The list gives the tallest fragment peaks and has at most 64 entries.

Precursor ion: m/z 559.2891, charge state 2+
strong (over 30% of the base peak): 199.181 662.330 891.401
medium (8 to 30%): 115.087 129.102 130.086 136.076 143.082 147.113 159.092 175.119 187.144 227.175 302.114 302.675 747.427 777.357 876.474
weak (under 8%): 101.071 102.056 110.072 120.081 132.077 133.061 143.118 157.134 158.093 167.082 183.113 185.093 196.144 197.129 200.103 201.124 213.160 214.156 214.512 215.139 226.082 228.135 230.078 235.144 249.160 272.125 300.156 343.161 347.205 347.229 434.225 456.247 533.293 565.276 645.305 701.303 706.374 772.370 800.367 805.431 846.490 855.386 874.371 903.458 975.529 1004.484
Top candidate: LLNDPSMTAR [0.99]
Mods: none | Theoretical neutral mass: 1116.5597 Da | Explained intensity: 51% | Residues whose order the peaks leave open: S6-M7, T8-A9
Peak annotations:
  662.33 y6
  199.18 a2
  891.40 y8
  227.18 b2
  777.36 y7
  175.12 y1
  565.28 y5
  343.16 int. LND
  228.14 int. LN
  230.08 int. ND
  185.09 int. PS
  645.31 y6-NH3
  874.37 y8-NH3
  158.09 y1-NH3
  456.25 b4
  1004.48 y9
  855.39 b8-NH3
  347.21 y3
  167.08 int. PS-H2O

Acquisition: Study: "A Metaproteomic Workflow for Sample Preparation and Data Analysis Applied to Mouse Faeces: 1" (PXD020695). Faecal microbial cells extracted in phosphate/Tween buffer, SDS lysis with bead beating, acetone/methanol precipitation, LysC/trypsin digestion, C18 StageTips; EASY-nLC 1200 with 20 cm C18 column, 113 min gradient, Q Exactive HF top-12 DDA with HCD. Recorded for this sample: organism: mouse gut metagenome; material: faeces. The peptides come from proteins digested with trypsin. Run on Q Exactive HF, fragmented with HCD.